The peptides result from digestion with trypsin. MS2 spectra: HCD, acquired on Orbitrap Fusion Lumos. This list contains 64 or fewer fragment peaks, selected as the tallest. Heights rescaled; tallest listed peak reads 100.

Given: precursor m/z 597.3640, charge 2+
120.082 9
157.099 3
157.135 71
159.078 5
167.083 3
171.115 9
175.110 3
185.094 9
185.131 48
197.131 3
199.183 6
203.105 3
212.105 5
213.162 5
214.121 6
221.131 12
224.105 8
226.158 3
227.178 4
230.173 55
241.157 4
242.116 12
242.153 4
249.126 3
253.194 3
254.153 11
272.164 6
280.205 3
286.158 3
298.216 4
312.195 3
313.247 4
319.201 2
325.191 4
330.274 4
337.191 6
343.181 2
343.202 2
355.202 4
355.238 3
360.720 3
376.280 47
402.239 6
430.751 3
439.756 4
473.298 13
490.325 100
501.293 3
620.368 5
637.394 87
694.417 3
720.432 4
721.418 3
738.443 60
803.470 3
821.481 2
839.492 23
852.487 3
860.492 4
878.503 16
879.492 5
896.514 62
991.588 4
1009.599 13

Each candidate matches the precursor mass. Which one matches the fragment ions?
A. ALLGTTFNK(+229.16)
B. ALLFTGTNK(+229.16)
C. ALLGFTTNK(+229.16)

Select A (ALLGTTFNK(+229.16)).

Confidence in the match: 99%
Ion assignments: immonium F (120.082) | a2 (157.135) | internal-GT (159.078) | internal-LG (171.115) | internal-TT-CO (175.110) | internal-TT-H2O (185.094) | b2 (185.131) | internal-LL-CO (199.183) | internal-TT (203.105) | internal-TF-CO (221.131) | internal-LL (227.178) | whole tag (230.173) | internal-TF (249.126) | internal-LGT-H2O (254.153) | internal-LGT (272.164) | b3-H2O (280.205) | b3 (298.216) | b4 (355.238) | y4-H2O^2 (360.720) | y1 (376.280) | y6-H2O^2 (439.756) | y2-NH3 (473.298) | y2 (490.325) | y3-NH3 (620.368) | y3 (637.394) | y4-H2O (720.432) | y4-NH3 (721.418) | y4 (738.443) | y5-H2O (821.481) | y5 (839.492) | y6-H2O (878.503) | y6-NH3 (879.492) | y6 (896.514) | y7-H2O (991.588) | y7 (1009.599)